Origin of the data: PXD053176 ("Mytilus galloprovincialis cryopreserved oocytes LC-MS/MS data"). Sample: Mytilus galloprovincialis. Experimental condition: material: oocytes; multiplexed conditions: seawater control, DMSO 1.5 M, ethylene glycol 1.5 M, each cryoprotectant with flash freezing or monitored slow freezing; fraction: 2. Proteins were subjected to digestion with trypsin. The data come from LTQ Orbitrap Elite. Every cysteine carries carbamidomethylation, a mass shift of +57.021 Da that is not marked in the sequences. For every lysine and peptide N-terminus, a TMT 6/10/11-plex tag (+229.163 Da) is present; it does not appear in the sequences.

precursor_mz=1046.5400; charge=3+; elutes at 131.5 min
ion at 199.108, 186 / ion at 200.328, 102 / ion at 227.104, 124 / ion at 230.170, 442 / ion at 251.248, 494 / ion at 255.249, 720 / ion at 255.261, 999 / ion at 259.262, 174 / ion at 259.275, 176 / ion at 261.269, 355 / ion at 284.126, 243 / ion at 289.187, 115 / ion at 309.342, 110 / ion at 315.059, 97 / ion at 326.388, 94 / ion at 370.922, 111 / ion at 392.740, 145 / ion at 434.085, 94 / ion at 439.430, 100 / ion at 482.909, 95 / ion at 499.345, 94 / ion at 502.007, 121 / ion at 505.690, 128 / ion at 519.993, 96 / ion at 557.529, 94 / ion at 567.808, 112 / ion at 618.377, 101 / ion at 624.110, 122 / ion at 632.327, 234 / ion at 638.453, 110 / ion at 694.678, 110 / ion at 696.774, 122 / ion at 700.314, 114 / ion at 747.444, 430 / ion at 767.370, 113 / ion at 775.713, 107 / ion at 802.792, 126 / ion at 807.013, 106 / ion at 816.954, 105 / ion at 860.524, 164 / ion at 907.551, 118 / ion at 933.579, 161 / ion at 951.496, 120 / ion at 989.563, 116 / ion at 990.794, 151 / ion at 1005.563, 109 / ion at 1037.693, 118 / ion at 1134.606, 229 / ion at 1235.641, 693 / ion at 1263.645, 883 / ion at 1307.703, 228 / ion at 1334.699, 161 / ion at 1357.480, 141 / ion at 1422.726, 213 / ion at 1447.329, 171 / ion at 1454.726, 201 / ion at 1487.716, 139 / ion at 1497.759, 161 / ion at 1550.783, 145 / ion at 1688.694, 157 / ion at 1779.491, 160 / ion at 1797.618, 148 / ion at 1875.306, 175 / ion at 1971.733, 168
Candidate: KSSEDEEVPEGADGPYELKEEL
Certainty: fairly high
Modified residues: only the fixed ones
Theoretical neutral mass: 3136.5908 Da
Share of listed intensity explained: 21%
Cleavages seen: 6 of 21
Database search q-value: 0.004
From protein: Selenoprotein F/M domain-containing protein (MGAL_10B046878, A0A8B6G4G0)
Measured neutral mass: 3136.598 Da
Peaks accounted for: tag ion (230.170), b6(2+) (567.808), b7(2+) (632.327), y4 (747.444), y5 (860.524), y6 (989.563), b5 (1005.563), b6 (1134.606), b7 (1263.645)